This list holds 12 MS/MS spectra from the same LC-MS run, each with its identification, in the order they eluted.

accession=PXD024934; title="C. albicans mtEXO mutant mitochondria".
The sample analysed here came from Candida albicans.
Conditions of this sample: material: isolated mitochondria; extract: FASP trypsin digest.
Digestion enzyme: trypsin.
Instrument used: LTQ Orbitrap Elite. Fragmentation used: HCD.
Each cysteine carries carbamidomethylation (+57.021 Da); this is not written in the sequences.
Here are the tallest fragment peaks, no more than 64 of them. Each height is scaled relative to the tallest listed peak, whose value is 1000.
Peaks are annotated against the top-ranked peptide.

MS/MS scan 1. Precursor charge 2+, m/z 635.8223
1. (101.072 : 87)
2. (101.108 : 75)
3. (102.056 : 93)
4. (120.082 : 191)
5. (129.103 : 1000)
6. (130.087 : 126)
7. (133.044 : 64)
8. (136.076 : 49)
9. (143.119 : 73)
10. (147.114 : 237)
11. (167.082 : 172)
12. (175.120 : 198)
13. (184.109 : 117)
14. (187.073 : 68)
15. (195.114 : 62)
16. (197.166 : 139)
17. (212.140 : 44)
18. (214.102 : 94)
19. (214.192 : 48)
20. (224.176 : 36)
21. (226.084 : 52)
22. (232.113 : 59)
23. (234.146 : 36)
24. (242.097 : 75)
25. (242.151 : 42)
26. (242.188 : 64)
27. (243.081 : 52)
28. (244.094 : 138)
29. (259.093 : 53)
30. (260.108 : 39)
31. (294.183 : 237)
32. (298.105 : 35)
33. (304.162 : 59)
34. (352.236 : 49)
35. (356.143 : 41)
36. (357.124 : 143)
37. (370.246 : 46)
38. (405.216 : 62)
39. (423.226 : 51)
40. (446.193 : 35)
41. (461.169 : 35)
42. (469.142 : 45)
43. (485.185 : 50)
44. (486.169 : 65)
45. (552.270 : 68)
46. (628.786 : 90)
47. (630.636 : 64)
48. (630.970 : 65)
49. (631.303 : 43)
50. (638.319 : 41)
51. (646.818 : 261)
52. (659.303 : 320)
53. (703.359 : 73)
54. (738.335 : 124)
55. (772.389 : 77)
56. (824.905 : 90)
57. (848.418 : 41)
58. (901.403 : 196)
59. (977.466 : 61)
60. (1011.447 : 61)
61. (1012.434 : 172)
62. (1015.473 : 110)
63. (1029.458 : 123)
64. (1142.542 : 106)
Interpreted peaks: 101.07 Imm-Q; 101.11 a1; 102.06 Imm-E; 120.08 Imm-F; 129.10 y1-H2O; 130.09 y1-NH3; 136.08 Imm-Y; 147.11 y1; 214.19 a2; 224.18 b2-H2O; 242.19 b2; 294.18 y2; 352.24 b3-H2O; 370.25 b3; 405.22 y3-H2O; 423.23 y3; 552.27 y4; 738.34 y6; 848.42 b7; 901.40 y7; 977.47 b8; 1011.45 y8-H2O; 1012.43 y8-NH3; 1029.46 y8; 1142.54 y9
Call: KIQYGEEEFK, secure
Molecular formula: C58H87N13O19
From protein: Branched-chain-amino-acid aminotransferase (BAT21, A0A1D8PH42)

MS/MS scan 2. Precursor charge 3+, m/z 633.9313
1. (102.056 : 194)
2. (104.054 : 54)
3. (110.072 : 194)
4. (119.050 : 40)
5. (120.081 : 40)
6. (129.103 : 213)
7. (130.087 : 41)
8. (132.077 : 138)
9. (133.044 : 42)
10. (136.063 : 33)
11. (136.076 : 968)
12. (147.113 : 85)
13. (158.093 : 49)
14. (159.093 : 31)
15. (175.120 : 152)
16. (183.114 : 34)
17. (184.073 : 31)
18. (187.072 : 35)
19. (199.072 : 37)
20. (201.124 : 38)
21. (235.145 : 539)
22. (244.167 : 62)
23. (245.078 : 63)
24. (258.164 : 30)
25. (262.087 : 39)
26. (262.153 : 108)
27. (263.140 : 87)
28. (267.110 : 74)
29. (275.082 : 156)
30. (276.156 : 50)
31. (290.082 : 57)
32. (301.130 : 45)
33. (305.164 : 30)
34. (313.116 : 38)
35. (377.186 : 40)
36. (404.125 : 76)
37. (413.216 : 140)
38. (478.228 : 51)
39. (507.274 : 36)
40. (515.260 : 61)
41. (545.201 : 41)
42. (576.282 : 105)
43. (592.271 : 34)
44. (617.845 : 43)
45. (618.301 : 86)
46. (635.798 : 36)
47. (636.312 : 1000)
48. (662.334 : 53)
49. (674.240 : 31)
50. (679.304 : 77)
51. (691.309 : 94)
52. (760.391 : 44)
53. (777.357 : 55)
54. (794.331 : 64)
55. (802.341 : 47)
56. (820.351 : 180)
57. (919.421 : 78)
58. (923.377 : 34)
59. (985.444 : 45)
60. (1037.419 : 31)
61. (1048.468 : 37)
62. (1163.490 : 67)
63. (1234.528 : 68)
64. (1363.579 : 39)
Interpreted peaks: 102.06 Imm-E; 110.07 Imm-H; 129.10 y1-H2O; 130.09 y1-NH3; 133.04 Imm-C(cam); 136.08 Imm-Y; 147.11 y1; 187.07 internal AD; 235.15 a2; 245.08 internal DE; 262.09 internal CE-CO; 263.14 b2; 267.11 internal HE; 275.08 internal NC; 276.16 y2; 290.08 internal CE; 301.13 internal YH; 377.19 b3; 404.13 internal NCE; 413.22 y3; 545.20 internal EDYH; 576.28 y4; 691.31 y5; 802.34 y6-H2O; 820.35 y6; 919.42 y7; 1048.47 y8; 1163.49 y9; 1234.53 y10; 1363.58 y11
Call: YVNCEADEVEDYHEK, secure
Molecular formula: C80H114N20O32S
From protein: Large ribosomal subunit protein uL29m (MRPL4, Q59RP7)

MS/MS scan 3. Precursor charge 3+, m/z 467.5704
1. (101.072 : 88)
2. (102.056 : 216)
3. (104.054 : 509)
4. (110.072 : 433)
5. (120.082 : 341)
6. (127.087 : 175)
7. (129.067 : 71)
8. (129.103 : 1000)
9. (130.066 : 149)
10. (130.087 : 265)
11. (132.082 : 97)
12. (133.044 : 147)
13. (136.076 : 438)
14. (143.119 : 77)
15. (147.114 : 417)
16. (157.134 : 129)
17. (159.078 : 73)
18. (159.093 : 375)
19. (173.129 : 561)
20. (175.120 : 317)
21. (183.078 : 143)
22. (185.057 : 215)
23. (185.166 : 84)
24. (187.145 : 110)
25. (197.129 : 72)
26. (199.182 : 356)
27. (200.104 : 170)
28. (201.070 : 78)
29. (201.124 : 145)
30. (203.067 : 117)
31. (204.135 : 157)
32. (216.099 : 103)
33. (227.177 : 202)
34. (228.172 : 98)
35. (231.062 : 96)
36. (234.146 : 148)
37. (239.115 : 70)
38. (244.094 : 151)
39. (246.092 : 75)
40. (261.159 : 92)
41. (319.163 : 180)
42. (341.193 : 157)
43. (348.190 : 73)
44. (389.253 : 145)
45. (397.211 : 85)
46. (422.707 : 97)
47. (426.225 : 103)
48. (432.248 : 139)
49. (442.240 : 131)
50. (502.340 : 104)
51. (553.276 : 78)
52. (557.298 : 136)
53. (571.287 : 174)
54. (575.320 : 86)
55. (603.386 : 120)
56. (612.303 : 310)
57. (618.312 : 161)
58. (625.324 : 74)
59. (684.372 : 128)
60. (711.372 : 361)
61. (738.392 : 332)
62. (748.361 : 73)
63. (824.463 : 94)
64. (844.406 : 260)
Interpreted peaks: 102.06 Imm-E; 129.10 y1-H2O; 130.09 y1-NH3; 147.11 y1; 203.07 a2; 231.06 b2; 319.16 y3; 422.71 y8^2; 432.25 y4; 557.30 b5; 618.31 y6; 844.41 y8
Call: DDVKVPEGELGDK, secure
Molecular formula: C59H97N15O24
From protein: Eukaryotic translation initiation factor 5A (ANB1, O94083)

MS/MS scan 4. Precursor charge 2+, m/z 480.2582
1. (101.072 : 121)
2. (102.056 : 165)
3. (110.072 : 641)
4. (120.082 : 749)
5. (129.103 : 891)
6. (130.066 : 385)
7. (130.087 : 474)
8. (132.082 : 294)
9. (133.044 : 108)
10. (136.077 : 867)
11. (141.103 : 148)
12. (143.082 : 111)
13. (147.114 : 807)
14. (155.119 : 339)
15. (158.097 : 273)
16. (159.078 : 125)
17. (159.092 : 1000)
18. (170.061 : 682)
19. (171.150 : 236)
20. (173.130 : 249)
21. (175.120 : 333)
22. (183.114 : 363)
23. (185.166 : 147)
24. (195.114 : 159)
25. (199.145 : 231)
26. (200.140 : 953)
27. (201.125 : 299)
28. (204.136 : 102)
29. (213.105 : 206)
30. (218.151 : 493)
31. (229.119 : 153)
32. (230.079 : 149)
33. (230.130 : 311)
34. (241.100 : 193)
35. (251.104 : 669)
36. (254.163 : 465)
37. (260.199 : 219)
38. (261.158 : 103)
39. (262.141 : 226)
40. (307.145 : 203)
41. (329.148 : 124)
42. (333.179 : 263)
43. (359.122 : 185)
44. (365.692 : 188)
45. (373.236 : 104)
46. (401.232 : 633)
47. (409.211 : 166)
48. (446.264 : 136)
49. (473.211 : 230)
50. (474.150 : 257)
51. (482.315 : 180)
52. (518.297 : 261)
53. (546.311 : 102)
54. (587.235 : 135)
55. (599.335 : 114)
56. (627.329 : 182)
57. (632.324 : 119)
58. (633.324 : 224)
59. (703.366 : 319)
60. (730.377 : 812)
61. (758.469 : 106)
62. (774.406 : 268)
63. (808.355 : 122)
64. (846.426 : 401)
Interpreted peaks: 102.06 Imm-E; 129.10 y1-H2O; 130.09 y1-NH3; 147.11 y1; 201.13 a2; 229.12 b2; 260.20 y2; 587.24 b5; 846.43 y7
Call: LDDNELIK, probable
Molecular formula: C41H70N10O16
From protein: 26S proteasome regulatory subunit RPN1 (RPN1, A0A1D8PFL7)
Further peaks fit a co-eluting peptide: WAAADIDAK [z=2] - 218.15 y2; 333.18 y3; 446.26 y4; 632.32 y6; 703.37 y7; 774.41 y8

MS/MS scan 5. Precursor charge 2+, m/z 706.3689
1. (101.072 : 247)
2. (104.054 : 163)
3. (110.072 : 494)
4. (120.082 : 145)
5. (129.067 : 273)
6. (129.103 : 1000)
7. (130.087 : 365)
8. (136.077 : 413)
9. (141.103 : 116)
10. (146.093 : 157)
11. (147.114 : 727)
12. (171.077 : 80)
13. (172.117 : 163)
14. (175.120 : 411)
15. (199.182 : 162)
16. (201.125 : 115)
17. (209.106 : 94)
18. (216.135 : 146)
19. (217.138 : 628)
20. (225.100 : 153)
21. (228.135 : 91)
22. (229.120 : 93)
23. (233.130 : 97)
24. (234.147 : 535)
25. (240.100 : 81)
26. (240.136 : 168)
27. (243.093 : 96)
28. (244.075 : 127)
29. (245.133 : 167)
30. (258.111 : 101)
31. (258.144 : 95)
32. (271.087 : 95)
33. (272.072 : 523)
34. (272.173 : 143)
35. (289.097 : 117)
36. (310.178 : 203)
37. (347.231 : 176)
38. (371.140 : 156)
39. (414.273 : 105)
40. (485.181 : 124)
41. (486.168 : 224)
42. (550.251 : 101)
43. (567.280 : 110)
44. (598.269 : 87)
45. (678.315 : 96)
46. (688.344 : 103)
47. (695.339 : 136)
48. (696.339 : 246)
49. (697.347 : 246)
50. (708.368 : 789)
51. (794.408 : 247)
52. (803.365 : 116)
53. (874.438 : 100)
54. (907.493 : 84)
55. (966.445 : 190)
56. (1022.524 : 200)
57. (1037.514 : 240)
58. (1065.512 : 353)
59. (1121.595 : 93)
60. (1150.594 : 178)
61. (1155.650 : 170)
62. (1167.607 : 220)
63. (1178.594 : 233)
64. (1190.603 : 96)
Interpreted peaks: 104.05 Imm-M; 129.10 y1-H2O; 130.09 y1-NH3; 136.08 Imm-Y; 147.11 y1; 216.14 y2-H2O; 217.14 a2; 234.15 y2; 245.13 b2; 347.23 y3; 688.34 b6; 966.45 b8; 1037.51 a9; 1065.51 b9; 1150.59 a10; 1167.61 y10; 1178.59 b10
Call: MITADRDYVLSK, secure
Molecular formula: C61H102N16O20S
From protein: homocitrate synthase (LYS22, Q59TC4)
Further peaks fit a co-eluting peptide: QCVDIVQQEYK [z=2] - 289.10 b2; 310.18 y2; 567.28 y4; 695.34 y5; 794.41 y6; 907.49 y7; 1022.52 y8; 1121.60 y9

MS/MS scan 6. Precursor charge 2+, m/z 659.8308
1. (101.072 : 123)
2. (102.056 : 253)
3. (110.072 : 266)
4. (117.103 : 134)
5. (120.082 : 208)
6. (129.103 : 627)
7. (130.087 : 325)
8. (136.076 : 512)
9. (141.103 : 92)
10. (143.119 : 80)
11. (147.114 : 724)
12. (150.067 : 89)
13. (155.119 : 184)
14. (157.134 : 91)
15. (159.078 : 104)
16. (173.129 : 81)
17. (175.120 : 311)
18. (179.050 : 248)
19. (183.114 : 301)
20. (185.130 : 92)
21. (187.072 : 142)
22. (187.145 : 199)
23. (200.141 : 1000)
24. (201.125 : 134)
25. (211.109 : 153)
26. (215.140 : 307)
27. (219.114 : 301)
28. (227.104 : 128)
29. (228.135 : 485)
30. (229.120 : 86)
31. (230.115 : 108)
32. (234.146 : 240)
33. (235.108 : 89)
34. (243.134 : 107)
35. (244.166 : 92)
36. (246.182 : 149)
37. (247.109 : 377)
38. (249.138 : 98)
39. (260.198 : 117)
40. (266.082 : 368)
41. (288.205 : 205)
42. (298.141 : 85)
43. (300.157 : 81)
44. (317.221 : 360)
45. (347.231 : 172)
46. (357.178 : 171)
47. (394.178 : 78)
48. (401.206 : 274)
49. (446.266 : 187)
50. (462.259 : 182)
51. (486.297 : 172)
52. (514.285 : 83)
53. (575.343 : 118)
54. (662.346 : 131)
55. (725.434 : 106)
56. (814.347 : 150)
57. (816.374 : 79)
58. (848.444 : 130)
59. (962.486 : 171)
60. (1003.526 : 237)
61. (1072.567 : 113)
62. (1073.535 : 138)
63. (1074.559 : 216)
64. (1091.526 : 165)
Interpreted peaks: 102.06 Imm-E; 129.10 y1-H2O; 130.09 y1-NH3; 147.11 y1; 200.14 a2; 211.11 b2-NH3; 228.14 b2; 234.15 y2; 347.23 y3; 357.18 b3; 462.26 y4; 575.34 y5; 848.44 y8; 962.49 y9; 1091.53 y10
Call: NLENGTDIDISK, secure
Molecular formula: C54H91N15O23
From protein: N-acetylphosphatidylethanolamine-hydrolyzing phospholipase D (CAALFM_C100470CA, Q5ABA9)

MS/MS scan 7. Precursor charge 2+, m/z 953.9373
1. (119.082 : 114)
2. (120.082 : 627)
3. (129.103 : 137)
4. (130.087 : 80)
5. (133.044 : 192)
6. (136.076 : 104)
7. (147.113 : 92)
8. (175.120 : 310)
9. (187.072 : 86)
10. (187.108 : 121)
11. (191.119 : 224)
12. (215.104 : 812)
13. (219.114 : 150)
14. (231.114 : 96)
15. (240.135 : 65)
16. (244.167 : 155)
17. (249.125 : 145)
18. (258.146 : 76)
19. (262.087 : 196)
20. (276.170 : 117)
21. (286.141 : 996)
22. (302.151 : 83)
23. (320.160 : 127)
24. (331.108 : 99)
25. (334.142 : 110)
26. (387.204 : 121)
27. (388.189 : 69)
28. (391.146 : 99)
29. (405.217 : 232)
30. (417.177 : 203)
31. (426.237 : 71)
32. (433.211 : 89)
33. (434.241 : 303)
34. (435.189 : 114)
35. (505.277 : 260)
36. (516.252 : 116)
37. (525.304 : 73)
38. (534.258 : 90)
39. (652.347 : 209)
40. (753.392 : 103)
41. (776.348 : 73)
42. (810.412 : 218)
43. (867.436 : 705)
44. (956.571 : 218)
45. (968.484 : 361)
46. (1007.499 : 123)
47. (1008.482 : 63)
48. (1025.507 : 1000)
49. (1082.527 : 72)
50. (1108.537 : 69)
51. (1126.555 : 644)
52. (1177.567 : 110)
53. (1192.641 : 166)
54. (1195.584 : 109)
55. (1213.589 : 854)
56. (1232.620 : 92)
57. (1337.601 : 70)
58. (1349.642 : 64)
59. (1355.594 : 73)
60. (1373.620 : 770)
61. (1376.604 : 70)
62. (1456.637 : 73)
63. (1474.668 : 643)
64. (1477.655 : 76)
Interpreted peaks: 120.08 Imm-F; 133.04 Imm-C(cam); 175.12 y1; 187.07 internal DA; 187.11 a2; 191.12 internal AF-CO; 215.10 b2; 219.11 internal AF; 231.11 internal FT-H2O; 249.13 internal FT; 258.15 a3; 262.09 internal TC; 276.17 y2; 286.14 b3; 302.15 internal AFT-H2O; 320.16 internal AFT; 334.14 internal DAF; 405.22 a4; 433.21 b4; 434.24 y4; 435.19 internal DAFT; 505.28 y5; 516.25 b5-H2O; 534.26 b5; 652.35 y6; 753.39 y7; 810.41 y8; 867.44 y9; 968.48 y10; 1007.50 y11-H2O; 1008.48 y11-NH3; 1025.51 y11; 1108.54 y12-H2O; 1126.56 y12; 1195.58 y13-H2O; 1213.59 y13; 1373.62 y14; 1474.67 y15
Call: VDAFTCSTGTGGTFAGTTR, secure
Molecular formula: C79H123N23O30S
From protein: Cysteine synthase 1 (CAALFM_C704210CA, A0A1D8PRJ1)

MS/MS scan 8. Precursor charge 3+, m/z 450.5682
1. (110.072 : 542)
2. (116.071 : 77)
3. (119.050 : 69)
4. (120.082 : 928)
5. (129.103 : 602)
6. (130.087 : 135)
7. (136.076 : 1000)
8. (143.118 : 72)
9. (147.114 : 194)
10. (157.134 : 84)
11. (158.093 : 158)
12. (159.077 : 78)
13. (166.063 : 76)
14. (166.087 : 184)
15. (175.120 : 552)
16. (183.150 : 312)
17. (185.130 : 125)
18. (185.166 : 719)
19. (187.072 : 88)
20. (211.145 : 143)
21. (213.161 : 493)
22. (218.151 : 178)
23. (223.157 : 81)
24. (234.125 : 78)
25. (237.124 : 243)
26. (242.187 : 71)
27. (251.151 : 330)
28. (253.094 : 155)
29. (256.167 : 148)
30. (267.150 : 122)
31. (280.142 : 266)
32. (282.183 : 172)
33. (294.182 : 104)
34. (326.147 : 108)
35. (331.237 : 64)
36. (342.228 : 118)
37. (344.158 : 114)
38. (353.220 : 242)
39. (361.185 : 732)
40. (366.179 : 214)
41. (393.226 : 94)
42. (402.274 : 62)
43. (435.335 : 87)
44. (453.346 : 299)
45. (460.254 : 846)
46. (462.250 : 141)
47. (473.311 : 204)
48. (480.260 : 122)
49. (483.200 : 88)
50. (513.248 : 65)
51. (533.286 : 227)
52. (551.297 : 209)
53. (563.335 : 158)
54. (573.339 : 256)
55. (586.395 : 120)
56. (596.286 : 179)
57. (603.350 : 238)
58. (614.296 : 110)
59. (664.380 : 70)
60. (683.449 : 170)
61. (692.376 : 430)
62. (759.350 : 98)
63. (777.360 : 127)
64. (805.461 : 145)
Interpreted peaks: 110.07 Imm-H; 120.08 Imm-F; 136.08 Imm-Y; 158.09 y1-NH3; 159.08 internal GE-CO; 175.12 y1; 185.17 internal LV-CO; 187.07 internal GE; 213.16 internal LV; 223.16 a2; 251.15 b2; 253.09 internal HD; 344.16 y3-NH3; 361.19 y3; 366.18 b3; 460.25 y4; 513.25 b4; 573.34 y5; 596.29 b5-H2O; 614.30 b5; 759.35 b6-H2O; 777.36 b6
Call: LHDFTYLVGER, secure
Molecular formula: C62H92N16O18
From protein: Cam1-1p (CAM1-1, A0A1D8PNN8)

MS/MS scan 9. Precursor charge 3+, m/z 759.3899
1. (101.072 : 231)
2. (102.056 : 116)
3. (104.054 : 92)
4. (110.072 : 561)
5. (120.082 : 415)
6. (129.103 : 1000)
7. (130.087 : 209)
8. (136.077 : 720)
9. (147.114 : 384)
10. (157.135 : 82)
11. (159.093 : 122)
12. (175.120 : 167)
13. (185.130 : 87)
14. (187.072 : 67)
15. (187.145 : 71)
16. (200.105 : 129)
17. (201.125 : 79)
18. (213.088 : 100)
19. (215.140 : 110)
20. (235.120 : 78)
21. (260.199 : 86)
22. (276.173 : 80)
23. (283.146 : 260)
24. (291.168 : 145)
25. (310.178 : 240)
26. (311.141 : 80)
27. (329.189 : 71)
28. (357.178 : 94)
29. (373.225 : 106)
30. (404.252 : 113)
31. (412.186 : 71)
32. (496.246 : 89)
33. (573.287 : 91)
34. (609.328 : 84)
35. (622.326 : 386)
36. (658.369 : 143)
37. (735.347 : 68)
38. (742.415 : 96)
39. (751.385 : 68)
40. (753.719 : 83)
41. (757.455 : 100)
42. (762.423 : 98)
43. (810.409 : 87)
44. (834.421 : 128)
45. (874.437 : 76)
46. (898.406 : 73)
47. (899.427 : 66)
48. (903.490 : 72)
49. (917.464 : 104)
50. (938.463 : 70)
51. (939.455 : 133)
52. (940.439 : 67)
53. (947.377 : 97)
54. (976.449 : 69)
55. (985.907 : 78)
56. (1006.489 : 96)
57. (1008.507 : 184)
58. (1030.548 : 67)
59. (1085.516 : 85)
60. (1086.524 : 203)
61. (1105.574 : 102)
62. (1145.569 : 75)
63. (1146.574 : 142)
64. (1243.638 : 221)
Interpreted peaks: 102.06 Imm-E; 110.07 Imm-H; 129.10 y1-H2O; 130.09 y1-NH3; 136.08 Imm-Y; 147.11 y1; 310.18 y2; 357.18 b7-H2O^2; 496.25 y4; 573.29 y10^2; 609.33 y5; 753.72 p-NH3^3; 834.42 b16^2; 874.44 y16^2; 917.46 b9; 1008.51 y9; 1030.55 b10; 1145.57 y10
Call: KGTLEDSSVLTHGLNDIGEYK, probable
Molecular formula: C98H158N26O36
From protein: leucine--tRNA ligase (NAM2, A0A1D8PQ56)

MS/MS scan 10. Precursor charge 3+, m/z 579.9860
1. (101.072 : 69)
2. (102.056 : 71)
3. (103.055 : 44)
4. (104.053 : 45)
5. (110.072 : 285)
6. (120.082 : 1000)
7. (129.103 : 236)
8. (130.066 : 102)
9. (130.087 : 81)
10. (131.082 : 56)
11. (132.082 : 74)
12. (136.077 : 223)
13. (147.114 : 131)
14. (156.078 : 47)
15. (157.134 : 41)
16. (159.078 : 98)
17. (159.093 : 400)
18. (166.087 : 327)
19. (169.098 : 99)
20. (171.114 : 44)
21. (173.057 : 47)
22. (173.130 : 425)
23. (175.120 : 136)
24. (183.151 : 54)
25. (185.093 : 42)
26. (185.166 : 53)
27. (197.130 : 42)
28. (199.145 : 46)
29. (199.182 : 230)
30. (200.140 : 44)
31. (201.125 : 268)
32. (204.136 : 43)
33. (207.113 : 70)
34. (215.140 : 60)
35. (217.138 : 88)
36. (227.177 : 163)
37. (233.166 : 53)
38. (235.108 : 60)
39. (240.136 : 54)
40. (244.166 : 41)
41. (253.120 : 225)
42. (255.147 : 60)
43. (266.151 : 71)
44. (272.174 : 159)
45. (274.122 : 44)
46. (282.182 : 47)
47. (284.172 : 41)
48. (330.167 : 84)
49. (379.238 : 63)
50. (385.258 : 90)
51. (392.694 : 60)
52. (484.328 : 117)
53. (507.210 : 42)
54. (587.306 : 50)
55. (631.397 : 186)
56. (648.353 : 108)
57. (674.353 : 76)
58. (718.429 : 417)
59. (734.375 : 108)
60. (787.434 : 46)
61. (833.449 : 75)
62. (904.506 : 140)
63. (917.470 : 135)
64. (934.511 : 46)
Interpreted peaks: 101.07 Imm-Q; 102.06 Imm-E; 110.07 Imm-H; 120.08 Imm-F; 129.10 y1-H2O; 130.09 y1-NH3; 147.11 y1; 173.13 a2; 201.13 b2; 266.15 internal PPA; 282.18 internal PAL; 284.17 y2; 330.17 b3; 379.24 internal LPPA; 648.35 y11^2; 917.47 y7
Call: SLELPPALPFNQFHK, probable
Molecular formula: C83H124N20O21
From protein: Oxidoreductase (FET33, Q5A503)

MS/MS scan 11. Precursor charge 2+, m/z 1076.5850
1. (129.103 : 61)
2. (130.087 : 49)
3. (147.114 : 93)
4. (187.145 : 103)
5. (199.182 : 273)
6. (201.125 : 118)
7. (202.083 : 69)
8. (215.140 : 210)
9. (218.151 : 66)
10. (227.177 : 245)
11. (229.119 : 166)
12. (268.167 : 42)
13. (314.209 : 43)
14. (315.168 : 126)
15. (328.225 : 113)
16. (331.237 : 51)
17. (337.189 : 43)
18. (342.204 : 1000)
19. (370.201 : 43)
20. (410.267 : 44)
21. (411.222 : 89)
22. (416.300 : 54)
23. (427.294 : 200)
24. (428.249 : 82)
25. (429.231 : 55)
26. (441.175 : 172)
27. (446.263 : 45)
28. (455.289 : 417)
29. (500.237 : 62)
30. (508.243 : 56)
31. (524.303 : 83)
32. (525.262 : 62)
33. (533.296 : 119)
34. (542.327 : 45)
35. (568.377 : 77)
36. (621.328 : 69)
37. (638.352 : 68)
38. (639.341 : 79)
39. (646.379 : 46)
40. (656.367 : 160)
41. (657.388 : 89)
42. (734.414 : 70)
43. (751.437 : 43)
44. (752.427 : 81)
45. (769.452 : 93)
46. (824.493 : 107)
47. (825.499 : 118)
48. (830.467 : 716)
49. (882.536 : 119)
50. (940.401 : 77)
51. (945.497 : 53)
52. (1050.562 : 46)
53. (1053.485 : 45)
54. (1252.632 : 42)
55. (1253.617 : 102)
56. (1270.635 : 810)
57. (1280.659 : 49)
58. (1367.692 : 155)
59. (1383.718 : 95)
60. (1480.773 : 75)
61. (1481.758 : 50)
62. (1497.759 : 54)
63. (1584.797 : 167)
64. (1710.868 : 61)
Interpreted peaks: 129.10 y1-H2O; 130.09 y1-NH3; 147.11 y1; 199.18 a2; 201.13 y2-NH3; 202.08 internal SN; 218.15 y2; 227.18 b2; 229.12 internal ID; 314.21 a3; 315.17 internal ISN; 331.24 y3; 342.20 b3; 427.29 a4; 428.25 y4-H2O; 441.18 internal PNND; 446.26 y4; 455.29 b4; 500.24 internal PSLSD; 533.30 y5; 568.38 b5; 646.38 y6; 751.44 b7-H2O; 752.43 b7-NH3; 769.45 b7; 830.47 y8; 882.54 b8; 945.50 y9; 1252.63 y12-H2O; 1253.62 y12-NH3; 1270.64 y12; 1383.72 y13; 1497.76 y14; 1584.80 y15
Call: LIDLISNLPNNDPSLSDLAK, secure
Molecular formula: C94H158N24O33
From protein: Golgi to ER traffic protein 4 (CAALFM_C502210WA, A0A1D8PND7)

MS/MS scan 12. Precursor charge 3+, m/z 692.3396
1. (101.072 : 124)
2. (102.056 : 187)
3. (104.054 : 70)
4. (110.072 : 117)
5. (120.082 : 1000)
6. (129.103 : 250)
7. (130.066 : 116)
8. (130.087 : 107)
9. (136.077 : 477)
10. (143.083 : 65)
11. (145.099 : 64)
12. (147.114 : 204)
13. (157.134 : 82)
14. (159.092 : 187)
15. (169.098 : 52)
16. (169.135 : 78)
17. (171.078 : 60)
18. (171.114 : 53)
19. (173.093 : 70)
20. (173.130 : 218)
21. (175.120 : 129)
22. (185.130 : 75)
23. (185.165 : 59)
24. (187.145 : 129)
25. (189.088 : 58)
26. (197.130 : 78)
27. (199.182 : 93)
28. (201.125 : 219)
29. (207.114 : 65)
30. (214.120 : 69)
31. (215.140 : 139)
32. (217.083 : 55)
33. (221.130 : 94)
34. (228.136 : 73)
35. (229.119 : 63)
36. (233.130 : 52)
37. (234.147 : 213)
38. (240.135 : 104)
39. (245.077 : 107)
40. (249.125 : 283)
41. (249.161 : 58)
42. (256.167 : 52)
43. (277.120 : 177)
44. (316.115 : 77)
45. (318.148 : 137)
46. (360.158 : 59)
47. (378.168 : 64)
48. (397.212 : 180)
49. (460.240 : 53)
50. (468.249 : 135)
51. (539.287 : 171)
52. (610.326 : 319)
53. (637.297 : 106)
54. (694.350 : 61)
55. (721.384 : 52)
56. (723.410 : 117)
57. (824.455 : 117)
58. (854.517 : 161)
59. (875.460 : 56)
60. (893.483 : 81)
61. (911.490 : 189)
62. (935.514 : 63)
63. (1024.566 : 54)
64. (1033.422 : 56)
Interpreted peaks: 102.06 Imm-E; 120.08 Imm-F; 129.10 y1-H2O; 130.09 y1-NH3; 136.08 Imm-Y; 143.08 internal AA; 145.10 internal TA-CO; 147.11 y1; 157.13 internal AL-CO; 159.09 Imm-W; 171.08 internal ST-H2O; 173.09 internal TA; 173.13 internal LS-CO; 185.13 internal AL; 187.15 internal TI-CO; 189.09 internal ST; 197.13 internal TI-H2O; 201.13 internal LS; 214.12 internal AAA; 215.14 internal TI; 217.08 internal DE-CO; 234.15 y2; 245.08 internal DE; 249.13 a2; 256.17 internal IAA; 277.12 b2; 316.12 internal DEA; 360.16 b3-H2O; 378.17 b3; 397.21 y3; 468.25 y4; 539.29 y5; 610.33 y6; 723.41 y7; 824.46 y8; 893.48 y9-H2O; 911.49 y9; 1024.57 y10
Call: FETATWDEALSTIAAAYSK, secure
Molecular formula: C94H139N21O32
From protein: NADH-ubiquinone oxidoreductase 78 kDa subunit, mitochondrial (CAALFM_CR10140WA, A0A1D8PU51)